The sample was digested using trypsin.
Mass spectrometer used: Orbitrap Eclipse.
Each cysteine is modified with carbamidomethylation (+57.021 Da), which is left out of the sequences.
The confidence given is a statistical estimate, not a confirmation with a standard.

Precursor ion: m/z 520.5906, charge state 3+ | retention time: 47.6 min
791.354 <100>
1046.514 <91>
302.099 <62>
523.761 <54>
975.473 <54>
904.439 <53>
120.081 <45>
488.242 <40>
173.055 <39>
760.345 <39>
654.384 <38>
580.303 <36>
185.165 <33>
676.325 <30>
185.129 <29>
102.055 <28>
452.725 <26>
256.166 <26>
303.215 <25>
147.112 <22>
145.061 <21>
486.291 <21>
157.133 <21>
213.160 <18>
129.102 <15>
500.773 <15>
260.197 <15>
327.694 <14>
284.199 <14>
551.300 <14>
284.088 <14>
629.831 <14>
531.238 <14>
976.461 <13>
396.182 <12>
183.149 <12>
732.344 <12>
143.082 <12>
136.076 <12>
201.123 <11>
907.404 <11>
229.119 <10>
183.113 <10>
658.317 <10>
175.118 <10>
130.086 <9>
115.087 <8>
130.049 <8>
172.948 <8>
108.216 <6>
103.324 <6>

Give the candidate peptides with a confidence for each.
DGEVIAAIDEEDRK
Estimated probability: 99%
Also possible: n/a

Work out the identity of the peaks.
102.055 [imm. E]; 115.087 [int(AA-CO)]; 129.102 [y1-H2O]; 130.086 [y1-NH3]; 143.082 [int(AA)]; 145.061 [a2]; 147.112 [y1]; 157.133 [int(IA-CO)]; 173.055 [b2]; 185.129 [int(IA)]; 185.165 [int(VI-CO)]; 201.123 [int(EV-CO)]; 213.160 [int(VI)]; 229.119 [int(EV)]; 256.166 [int(IAA)]; 284.088 [b3-H2O]; 284.199 [int(VIA)]; 302.099 [b3]; 303.215 [y2]; 396.182 [y6 2+]; 452.725 [y7 2+]; 488.242 [y8 2+]; 523.761 [y9 2+]; 580.303 [y10 2+]; 629.831 [y11 2+]; 658.317 [y5-H2O]; 676.325 [y5]; 791.354 [y6]; 904.439 [y7]; 975.473 [y8]; 1046.514 [y9]